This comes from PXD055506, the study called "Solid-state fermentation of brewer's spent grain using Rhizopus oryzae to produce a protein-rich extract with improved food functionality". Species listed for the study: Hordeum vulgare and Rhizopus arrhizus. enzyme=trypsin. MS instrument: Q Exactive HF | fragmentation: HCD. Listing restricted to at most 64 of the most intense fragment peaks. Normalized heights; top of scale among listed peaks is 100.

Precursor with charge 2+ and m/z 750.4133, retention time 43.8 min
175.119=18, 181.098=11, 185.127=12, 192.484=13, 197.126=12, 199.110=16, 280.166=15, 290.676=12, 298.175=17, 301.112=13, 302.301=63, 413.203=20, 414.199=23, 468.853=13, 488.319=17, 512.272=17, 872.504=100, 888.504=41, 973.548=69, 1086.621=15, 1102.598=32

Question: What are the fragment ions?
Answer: 175.119 is y1, 181.098 is int. TP-H2O, 185.127 is b2, 199.110 is int. TP, 301.112 is int. ADN, 414.199 is b4, 488.319 is y4, 872.504 is y7, 973.548 is y8

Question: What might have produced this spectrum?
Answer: IADNITPWTTIVR [secure, 99%]